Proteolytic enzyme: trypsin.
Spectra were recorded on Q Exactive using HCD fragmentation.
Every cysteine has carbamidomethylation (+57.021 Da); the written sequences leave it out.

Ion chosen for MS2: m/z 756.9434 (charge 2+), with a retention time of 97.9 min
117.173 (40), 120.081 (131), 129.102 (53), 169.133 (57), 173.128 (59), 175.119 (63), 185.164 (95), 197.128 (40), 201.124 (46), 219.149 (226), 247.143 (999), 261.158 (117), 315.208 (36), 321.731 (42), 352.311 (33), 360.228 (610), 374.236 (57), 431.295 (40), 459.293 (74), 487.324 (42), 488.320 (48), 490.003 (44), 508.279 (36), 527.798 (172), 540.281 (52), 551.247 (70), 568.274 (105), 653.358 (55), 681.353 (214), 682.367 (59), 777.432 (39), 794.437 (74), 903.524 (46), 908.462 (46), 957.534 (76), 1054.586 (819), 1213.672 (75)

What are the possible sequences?
VFLVPGEGNLIINK, high, 99%

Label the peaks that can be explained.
{"120.081": "immonium F", "129.102": "y1-H2O", "169.133": "int(VP-CO)", "197.128": "int(VP)", "219.149": "a2", "247.143": "b2", "261.158": "y2", "360.228": "b3", "374.236": "y3", "459.293": "b4", "487.324": "y4", "527.798": "y10^2", "568.274": "int(PGEGNL)", "957.534": "y9", "1054.586": "y10"}

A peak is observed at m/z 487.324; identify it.
mz=487.324; ion=y4; description=the last 4 residues (IINK), charge 1+

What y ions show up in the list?
y2, y3, y4, y9 and y10.

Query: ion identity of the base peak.
The identity of the m/z 247.143 peak is b2: the first 2 residues (VF), charge 1+.

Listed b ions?
b2, b3 and b4.